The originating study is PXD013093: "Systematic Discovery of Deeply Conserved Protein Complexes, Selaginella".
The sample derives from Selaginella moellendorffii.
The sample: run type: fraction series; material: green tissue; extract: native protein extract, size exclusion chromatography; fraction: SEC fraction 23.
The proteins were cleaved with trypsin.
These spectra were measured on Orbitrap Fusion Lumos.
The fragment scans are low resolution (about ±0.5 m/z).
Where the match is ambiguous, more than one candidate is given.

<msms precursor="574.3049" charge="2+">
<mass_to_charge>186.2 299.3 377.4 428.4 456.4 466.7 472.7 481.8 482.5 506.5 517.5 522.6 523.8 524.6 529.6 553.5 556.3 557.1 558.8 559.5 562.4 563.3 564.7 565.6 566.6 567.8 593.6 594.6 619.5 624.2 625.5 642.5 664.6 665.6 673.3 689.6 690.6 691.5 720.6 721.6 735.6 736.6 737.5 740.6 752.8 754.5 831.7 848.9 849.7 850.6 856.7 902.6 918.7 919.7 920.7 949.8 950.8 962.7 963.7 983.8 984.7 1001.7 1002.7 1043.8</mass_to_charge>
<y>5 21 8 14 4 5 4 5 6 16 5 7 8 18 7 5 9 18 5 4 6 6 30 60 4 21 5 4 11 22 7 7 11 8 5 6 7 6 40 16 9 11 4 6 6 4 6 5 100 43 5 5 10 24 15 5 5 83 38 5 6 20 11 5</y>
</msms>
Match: NALETLEMVK - 99%
Modifications: none; Elemental formula: C49H86N12O17S; Precursor mass error: -0.2 ppm; Backbone bonds with an ion: 9 of 9; Species: Selaginella moellendorffii
Peak annotations: 186.2 b2; 299.3 b3; 377.4 y3; 428.4 b4; 506.5 y4; 517.5 y9^2+; 529.6 b5; 565.6 prec-H2O^2+; 619.5 y5; 625.5 b6-NH3; 642.5 b6; 720.6 y6; 721.6 y6 isotope; 754.5 b7-NH3; 849.7 y7; 850.6 y7 isotope; 902.6 b8; 962.7 y8; 963.7 y8 isotope; 983.8 b9-H2O; 984.7 b9-NH3; 1001.7 b9; 1002.7 b9 isotope